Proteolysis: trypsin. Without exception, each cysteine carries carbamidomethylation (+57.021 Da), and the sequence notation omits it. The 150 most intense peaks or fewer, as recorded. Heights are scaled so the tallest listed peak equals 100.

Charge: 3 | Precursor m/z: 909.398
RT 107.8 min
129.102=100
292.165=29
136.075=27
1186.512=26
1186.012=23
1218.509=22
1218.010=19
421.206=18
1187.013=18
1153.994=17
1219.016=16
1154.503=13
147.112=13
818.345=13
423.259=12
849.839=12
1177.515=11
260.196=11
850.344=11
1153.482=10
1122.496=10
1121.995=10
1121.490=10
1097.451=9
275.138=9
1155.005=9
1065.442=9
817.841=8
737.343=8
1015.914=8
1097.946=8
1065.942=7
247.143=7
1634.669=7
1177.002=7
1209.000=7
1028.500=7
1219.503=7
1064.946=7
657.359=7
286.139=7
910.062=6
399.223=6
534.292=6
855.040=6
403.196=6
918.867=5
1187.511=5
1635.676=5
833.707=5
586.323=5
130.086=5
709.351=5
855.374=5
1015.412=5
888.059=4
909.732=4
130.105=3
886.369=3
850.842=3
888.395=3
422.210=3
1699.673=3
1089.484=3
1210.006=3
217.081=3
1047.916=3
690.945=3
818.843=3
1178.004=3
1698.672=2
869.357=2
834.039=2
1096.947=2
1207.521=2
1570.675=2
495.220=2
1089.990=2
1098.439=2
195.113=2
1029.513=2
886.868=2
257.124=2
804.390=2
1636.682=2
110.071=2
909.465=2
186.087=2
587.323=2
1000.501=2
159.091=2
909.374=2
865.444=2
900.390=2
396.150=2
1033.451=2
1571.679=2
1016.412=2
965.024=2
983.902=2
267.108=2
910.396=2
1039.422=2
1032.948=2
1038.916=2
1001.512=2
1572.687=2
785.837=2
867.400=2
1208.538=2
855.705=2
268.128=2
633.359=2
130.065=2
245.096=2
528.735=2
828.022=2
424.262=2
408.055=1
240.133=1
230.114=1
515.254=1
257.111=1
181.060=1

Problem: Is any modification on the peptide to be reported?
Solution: Modified: yes (oxidation on M10 and oxidation on M16).

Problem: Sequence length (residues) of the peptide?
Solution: It contains 21 residues.

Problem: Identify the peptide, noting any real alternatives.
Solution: YKELVEEHPM(ox)CSGCWM(ox)AYYIK (secure)

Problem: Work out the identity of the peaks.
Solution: 110.071 Imm-H; 129.102 y1-H2O; 130.086 y1-NH3; 130.105 y1-H2O M+1; 136.075 Imm-Y; 147.112 y1; 159.091 Imm-W; 260.196 y2; 275.138 b2-NH3; 292.165 b2; 396.150 int(EEH); 403.196 b3-H2O; 421.206 b3; 422.210 b3 M+1; 423.259 y3; 424.262 y3 M+1; 495.220 int(VEEH); 534.292 b4; 586.323 y4; 587.323 y4 M+1; 633.359 b5; 657.359 y5; 804.390 y6; 817.841 y13-CH4SO²⁺; 818.345 y13-CH4SO²⁺ M+1; 818.843 y13-CH4SO²⁺ M+2; 849.839 y13²⁺; 850.344 y13²⁺ M+1; 850.842 y13²⁺ M+2; 855.040 y20³⁺; 855.374 y20³⁺ M+1; 855.705 y20³⁺ M+2; 888.059 p-CH4SO³⁺; 888.395 p-CH4SO³⁺ M+1; 1000.501 a8; 1001.512 a8 M+1; 1028.500 b8; 1029.513 b8 M+1; 1064.946 y17-CH4SO²⁺; 1065.442 y17-CH4SO²⁺ M+1; 1065.942 y17-CH4SO²⁺ M+2; 1096.947 y17²⁺; 1121.490 y18-CH4SO²⁺; 1121.995 y18-CH4SO²⁺ M+1; 1122.496 y18-CH4SO²⁺ M+2; 1153.482 y18²⁺; 1153.994 y18²⁺ M+1; 1154.503 y18²⁺ M+2; 1155.005 y18²⁺ M+3; 1186.012 y19-CH4SO²⁺; 1186.512 y19-CH4SO²⁺ M+1; 1187.013 y19-CH4SO²⁺ M+2; 1187.511 y19-CH4SO²⁺ M+3; 1207.521 y9; 1209.000 y19-H2O²⁺; 1218.010 y19²⁺; 1218.509 y19²⁺ M+1; 1219.016 y19²⁺ M+2; 1634.669 y13-CH4SO; 1635.676 y13-CH4SO M+1; 1636.682 y13-CH4SO M+2; 1698.672 y13; 1699.673 y13 M+1